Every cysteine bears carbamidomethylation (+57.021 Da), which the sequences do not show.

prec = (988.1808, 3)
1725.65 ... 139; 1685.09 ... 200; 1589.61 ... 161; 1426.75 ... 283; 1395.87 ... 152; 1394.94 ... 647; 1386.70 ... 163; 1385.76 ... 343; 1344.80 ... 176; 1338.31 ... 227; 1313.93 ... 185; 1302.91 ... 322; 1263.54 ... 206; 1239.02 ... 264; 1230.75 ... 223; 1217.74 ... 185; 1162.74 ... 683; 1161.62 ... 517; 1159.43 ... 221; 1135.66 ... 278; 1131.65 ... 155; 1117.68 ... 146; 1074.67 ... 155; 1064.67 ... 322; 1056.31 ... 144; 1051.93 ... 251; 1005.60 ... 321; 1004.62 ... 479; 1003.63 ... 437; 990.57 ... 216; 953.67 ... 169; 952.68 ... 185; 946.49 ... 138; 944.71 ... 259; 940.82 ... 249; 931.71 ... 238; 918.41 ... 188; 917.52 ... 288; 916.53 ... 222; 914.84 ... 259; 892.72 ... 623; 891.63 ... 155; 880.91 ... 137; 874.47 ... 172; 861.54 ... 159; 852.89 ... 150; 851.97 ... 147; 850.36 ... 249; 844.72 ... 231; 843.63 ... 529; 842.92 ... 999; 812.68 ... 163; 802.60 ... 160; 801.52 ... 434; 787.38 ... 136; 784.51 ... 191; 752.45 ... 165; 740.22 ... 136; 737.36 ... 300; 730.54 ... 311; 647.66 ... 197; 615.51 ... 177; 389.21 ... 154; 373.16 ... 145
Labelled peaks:
  842.92 b14-H2O^2
  1394.94 b25^2
  892.72 b15-H2O^2
  1161.62 y11
  1003.63 y9
  801.52 y7
  1385.76 b25-H2O^2
  1302.91 b23^2
  730.54 y6
  1239.02 b22^2
  1051.93 y19^2
  1338.31 b24^2
  916.53 y8
  990.57 b8
  1685.09 b14-H2O
  784.51 y7-NH3
  615.51 y5
  1344.80 b11
  802.60 y7 M+1
  861.54 b7
  1074.67 y10
  851.97 b14^2
Potential peptides:
  LWAYLTIQ[+0.9840]QLLEQTVSASDADQQALR - uncertain, 40%
  LWAYLTIQQLLEQ[+0.9840]TVSASDADQQALR - outside chance, 25%
  LWAYLTIQQ[+0.9840]LLEQTVSASDADQQALR - outside chance, 10%
Neutral mass: 2961.521 Da

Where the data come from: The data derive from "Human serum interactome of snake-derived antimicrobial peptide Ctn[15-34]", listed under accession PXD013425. The sample under study is from Homo sapiens. The proteins underwent trypsin digestion. Instrument: LTQ Orbitrap Velos, CID. MS2 resolution: low (0.5 m/z tolerance).